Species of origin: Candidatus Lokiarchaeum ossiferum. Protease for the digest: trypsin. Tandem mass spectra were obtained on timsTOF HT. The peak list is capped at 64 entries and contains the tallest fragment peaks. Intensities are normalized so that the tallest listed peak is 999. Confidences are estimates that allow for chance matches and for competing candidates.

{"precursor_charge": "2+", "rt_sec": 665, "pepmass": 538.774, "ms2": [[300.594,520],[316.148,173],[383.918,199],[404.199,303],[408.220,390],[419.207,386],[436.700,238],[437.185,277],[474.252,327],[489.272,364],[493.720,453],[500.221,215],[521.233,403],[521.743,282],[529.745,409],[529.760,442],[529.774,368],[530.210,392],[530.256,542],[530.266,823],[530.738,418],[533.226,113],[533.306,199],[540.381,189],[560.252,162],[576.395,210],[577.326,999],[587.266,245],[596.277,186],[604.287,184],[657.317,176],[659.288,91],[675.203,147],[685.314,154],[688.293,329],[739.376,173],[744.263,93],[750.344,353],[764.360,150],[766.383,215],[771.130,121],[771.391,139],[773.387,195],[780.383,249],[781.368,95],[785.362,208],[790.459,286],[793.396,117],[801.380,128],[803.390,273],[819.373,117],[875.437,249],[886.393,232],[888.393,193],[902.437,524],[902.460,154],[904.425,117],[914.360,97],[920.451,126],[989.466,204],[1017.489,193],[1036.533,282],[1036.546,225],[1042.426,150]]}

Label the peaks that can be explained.
| m/z | ion |
|---|---|
| 577.326 | y5 |
| 920.451 | y8 +NND |
| 500.221 | b4 |
| 688.293 | b6 +ST |
| 801.380 | b7 +I |
| 902.437 | b8 +T |
| 773.387 | a7 |
| 529.774 | prec-H2O 2+ |
| 530.266 | prec-NH3 2+ |

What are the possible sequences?
1. RNNDSTITR - good

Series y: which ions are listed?
y5 and y8.

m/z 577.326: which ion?
It is y5 at m/z 577.326: the last 5 residues (STITR), charge 1+.

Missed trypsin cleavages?
1 missed: after R1.